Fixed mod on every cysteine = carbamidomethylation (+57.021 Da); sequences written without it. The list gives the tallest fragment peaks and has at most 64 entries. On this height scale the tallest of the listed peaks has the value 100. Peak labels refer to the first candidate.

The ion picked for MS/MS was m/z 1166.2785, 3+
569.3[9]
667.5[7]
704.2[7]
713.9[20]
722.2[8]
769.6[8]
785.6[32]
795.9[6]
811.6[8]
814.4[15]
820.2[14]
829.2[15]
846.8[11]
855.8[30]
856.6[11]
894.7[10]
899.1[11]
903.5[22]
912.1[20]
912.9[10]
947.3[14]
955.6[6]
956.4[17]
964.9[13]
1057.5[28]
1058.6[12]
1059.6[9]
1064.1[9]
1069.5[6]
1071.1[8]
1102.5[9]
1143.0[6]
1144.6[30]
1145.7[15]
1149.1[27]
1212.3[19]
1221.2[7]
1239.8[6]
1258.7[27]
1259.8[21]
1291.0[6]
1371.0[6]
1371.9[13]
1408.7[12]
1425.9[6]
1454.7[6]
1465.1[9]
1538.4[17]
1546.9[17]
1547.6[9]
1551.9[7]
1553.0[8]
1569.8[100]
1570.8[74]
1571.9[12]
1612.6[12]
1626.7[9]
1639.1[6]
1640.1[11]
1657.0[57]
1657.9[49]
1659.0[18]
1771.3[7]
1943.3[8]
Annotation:
ion	m/z
y5	569.3
b13²⁺	722.2
y14²⁺	785.6
b15²⁺	814.4
y15²⁺	829.2
b16-H2O²⁺	855.8
b17-H2O²⁺	912.1
b18-H2O²⁺	955.6
b18²⁺	964.9
y9	1057.5
y9 M+1	1058.6
b10-NH3	1069.5
y10	1144.6
y10 M+1	1145.7
y11	1258.7
y11 M+1	1259.8
y12	1371.9
b26²⁺	1408.7
y13-H2O	1454.7
b27²⁺	1465.1
y14-H2O	1551.9
y14-H2O M+1	1553.0
y14	1569.8
y14 M+1	1570.8
y15	1657.0
y15 M+1	1657.9
Best candidate: QKPFQLSASVEQVLATLSPTLNSPYDLYGTTK
Confidence: strong
Mods: none
Chemical formula: C158H250N38O51
Backbone bonds with an ion: 10 of 31
Species: Staphylococcus aureus
Order taken from the database: Q1-V13, L14-A15, T16-L17, P19-T20, P24-D26, Y28-K32

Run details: The sample originates from Staphylococcus aureus subsp. aureus str. Newman. Experimental condition: strain: Newman; material: cells; medium: chemically defined medium without methionine; treatment: methionine addition after methionine deprivation; dose: 10 mM methionine. enzyme=trypsin. Fragment m/z values are accurate only to about 0.5.